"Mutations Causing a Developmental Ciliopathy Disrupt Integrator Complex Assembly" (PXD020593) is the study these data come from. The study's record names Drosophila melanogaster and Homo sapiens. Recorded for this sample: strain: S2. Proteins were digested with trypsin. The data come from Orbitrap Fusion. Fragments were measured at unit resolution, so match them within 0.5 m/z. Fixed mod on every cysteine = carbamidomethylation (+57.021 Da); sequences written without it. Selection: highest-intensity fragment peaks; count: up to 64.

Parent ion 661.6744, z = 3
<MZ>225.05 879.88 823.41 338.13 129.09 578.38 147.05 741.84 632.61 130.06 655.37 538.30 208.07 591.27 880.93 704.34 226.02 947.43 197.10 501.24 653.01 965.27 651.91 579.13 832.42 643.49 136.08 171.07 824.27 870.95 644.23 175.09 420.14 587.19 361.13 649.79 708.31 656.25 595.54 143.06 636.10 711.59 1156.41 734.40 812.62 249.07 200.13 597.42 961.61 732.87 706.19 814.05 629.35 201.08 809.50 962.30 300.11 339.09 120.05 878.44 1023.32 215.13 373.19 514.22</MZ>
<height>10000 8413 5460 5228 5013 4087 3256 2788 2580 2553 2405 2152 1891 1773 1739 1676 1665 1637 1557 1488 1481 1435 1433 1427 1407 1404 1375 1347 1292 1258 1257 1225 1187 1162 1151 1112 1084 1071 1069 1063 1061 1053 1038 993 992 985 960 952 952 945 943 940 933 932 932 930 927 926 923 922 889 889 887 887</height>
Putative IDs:
- SHLYYEDKDKITETLK (very strong, 99%)
PTMs: none
Matched intensity: 47%
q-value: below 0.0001
Matched peaks: 147.05 y1 +K, 361.13 y3 +TL, 591.27 y5 +TE, 704.34 y6 +I, 832.42 y7 +K, 947.43 y8 +D, 538.30 y9^2 +K, 741.84 y12^2 +YED, 823.41 y13^2 +Y, 879.88 y14^2 +L, 225.05 b2 +SH, 338.13 b3 +L, 501.24 b4 +Y, 129.09 y1-18, 197.10 a2, 136.08 immonium Y